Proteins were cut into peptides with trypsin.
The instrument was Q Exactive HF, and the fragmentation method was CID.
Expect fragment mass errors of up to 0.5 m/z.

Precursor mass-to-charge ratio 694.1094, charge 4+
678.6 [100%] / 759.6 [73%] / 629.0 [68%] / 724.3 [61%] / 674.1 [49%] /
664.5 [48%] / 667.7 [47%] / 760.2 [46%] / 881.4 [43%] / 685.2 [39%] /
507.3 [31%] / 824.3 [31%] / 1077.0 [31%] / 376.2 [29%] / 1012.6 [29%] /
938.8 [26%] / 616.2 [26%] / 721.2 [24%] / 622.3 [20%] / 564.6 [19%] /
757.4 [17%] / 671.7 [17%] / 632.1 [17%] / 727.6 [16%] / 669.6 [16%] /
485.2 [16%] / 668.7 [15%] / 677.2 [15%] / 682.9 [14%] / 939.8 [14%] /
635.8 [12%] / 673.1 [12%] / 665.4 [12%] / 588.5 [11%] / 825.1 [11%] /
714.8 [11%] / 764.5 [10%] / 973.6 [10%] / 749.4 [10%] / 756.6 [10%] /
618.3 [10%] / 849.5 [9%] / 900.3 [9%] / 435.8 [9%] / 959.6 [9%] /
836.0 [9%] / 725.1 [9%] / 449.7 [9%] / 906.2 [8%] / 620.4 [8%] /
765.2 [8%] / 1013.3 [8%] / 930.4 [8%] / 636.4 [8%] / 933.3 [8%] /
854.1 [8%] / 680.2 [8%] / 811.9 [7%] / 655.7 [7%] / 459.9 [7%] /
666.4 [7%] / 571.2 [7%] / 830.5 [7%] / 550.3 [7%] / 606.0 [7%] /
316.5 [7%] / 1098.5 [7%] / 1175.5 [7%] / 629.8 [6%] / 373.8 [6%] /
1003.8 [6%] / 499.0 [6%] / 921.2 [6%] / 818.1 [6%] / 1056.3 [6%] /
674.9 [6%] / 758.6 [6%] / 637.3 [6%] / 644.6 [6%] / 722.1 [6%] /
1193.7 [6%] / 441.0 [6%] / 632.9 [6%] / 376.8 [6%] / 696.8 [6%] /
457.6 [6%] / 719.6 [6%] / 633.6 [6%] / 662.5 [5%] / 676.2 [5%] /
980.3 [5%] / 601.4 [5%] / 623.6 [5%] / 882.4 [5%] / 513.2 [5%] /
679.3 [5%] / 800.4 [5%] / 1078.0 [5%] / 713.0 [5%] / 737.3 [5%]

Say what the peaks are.
y6 = 636.4, y7 = 749.4, y9 = 959.6, y12^2 = 667.7, y13^2 = 724.3, y14^2 = 759.6, y15^2 = 824.3, y17^2 = 938.8, y19^2 = 1077.0, b4 = 485.2, b5 = 622.3, b6^2 = 376.2, b7^2 = 449.7, b8^2 = 507.3, b10^2 = 629.0, b11^2 = 664.5, b12^2 = 721.2, b13^2 = 756.6, b17^2 = 1013.3, y6-18 = 618.3, y16^2 or b7-17 = 881.4

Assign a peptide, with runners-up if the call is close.
RTNLHEFDNEALAFRPILGSM[+15.9949]LGR - high, 99%